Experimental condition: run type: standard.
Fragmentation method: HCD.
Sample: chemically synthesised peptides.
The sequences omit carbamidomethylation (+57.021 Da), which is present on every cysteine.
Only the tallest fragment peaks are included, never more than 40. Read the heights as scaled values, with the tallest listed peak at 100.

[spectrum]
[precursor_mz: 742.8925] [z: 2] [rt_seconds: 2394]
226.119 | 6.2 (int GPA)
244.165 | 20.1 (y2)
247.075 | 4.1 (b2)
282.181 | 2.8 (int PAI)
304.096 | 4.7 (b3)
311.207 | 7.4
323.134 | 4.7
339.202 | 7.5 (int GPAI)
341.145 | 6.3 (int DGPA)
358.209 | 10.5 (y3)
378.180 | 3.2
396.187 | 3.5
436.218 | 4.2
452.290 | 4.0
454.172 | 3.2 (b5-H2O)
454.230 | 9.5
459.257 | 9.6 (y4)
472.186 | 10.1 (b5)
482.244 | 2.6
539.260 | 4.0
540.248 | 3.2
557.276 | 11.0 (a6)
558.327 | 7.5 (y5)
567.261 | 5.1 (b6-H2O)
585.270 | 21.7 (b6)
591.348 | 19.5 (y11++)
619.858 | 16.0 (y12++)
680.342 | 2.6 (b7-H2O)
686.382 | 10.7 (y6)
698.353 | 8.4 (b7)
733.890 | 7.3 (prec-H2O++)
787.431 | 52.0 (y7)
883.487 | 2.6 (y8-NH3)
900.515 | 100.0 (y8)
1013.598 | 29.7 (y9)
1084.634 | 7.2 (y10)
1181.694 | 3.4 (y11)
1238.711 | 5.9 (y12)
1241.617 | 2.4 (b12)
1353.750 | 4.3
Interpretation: MDGPAIITQVTNPK (99%)
Modifications: none
Monoisotopic mass: 1483.7705 Da
Error: -0.0 ppm
Matched intensity: 89%
Backbone bonds with an ion: 11 of 13
Stretches of unproven order: M1-D2, P13-K14